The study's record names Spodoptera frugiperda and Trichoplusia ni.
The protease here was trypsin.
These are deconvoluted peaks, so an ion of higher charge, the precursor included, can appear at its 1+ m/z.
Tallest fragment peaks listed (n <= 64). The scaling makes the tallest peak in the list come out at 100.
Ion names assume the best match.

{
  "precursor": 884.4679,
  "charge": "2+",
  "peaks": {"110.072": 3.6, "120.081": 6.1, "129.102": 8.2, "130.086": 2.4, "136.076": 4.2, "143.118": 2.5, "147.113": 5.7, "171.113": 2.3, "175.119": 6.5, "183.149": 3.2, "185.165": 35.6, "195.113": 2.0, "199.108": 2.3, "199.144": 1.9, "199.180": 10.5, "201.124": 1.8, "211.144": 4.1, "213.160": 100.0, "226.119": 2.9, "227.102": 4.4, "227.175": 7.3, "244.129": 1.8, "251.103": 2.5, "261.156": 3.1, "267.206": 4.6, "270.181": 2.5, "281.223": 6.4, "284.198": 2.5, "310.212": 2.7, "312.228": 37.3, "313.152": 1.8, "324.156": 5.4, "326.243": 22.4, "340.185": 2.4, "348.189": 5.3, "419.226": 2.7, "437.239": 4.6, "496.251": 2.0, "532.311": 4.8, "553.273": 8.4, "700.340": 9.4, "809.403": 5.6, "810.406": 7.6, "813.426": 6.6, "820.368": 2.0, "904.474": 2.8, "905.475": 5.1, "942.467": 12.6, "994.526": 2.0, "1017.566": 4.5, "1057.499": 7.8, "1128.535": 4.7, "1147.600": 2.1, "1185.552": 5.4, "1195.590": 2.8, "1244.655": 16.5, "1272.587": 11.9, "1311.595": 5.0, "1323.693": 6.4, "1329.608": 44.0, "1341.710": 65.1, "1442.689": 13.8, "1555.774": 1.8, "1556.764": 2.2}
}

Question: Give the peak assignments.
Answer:
175.119	y1
496.251	y4
553.273	y5
700.340	y6
813.426	y7
942.467	y8
1057.499	y9
1128.535	y10
1185.552	y11
1272.587	y12
1329.608	y13
1442.689	y14
1555.774	y15
213.160	b2
326.243	b3
1311.595	y13-H2O
185.165	a2
143.118	int. IG-CO
171.113	int. IG
199.180	int. LL-CO
227.175	int. LL
284.198	int. LIG
120.081	Imm-F
136.076	Imm-Y

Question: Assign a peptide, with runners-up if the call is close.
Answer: VLLIGSGADELFGGYTR - very high, 99%

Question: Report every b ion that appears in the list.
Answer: b2 and b3.

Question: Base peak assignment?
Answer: m/z 213.160 is labelled b2, which refers to the first 2 residues (VL), charge 1+.

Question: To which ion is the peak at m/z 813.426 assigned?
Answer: Ion: y7. m/z: 813.426. Corresponds to the last 7 residues (LFGGYTR), charge 1+.

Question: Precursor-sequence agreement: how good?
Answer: The m/z should be 884.4674 in theory, so the error is +0.5 ppm.